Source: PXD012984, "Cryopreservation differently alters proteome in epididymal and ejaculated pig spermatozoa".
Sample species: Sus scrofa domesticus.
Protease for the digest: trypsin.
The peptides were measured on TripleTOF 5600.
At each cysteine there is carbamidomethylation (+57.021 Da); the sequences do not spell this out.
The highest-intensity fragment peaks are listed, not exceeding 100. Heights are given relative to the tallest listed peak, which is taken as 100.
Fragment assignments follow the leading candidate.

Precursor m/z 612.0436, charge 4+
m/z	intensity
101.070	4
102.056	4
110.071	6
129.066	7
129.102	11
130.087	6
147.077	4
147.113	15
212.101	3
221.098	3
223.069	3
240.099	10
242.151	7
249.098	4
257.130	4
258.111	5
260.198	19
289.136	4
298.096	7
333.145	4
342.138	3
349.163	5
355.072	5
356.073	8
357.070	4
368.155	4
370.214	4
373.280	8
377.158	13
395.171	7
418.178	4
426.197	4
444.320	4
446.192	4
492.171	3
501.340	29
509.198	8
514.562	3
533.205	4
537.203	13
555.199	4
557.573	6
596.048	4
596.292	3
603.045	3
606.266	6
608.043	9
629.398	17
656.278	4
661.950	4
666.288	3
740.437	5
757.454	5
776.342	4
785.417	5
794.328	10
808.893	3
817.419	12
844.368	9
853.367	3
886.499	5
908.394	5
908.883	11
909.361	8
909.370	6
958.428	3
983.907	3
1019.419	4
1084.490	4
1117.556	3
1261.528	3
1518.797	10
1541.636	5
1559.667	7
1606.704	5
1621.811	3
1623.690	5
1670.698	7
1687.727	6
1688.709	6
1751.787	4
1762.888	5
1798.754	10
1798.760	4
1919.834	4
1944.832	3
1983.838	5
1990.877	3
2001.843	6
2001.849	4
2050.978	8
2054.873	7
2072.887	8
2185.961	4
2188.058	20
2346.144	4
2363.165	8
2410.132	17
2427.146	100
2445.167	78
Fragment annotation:
147.113,y(1) +K
260.198,y(2) +L
373.280,y(3) +L
444.320,y(4) +A
501.340,y(5) +G
629.398,y(6) +Q
757.454,y(7) +Q
886.499,y(8) +E
1518.797,y(13)
817.419,y(14)²⁺ +D
1762.888,y(15) +E
2050.978,y(17) +CK
2188.058,y(18) +H
258.111,b(2) +EQ
395.171,b(3) +H
555.199,b(4) +C
1559.667,b(12)
1688.709,b(13) +E
908.883,b(14)²⁺ +Q
606.266,b(14)³⁺
1944.832,b(15) +Q
2001.843,b(16) +G
2072.887,b(17) +A
2185.961,b(18) +L
129.102,y(1)-H2O
130.087,y(1)-NH3
740.437,y(7)-NH3
785.417,y(14)-CH4SO²⁺
808.893,y(14)-NH3²⁺
240.099,b(2)-H2O
377.158,b(3)-H2O
333.145,b(5)-H2O²⁺
794.328,b(6)-H2O
909.361,b(7)-H2O
1541.636,b(12)-H2O
1670.698,b(13)-H2O
1798.754,b(14)-H2O
1983.838,b(16)-H2O
2054.873,b(17)-H2O
1084.490,b(18)-H2O²⁺
102.056,a(1)
596.048,p-CH4SO⁴⁺
2445.167,p
129.066,internal GA
242.151,internal GAL
289.136,internal CK
298.096,internal HC
418.178,internal CKE
533.205,internal CKED
101.070,immonium Q
110.071,immonium H
Rank 1: EQHCKEDSERLM(ox)EQQGALLK [very high]
Molecular formula: C99H165N31O37S2
Precursor neutral mass: 2444.145 Da
Order taken from the database: E1-Q2, S8-M12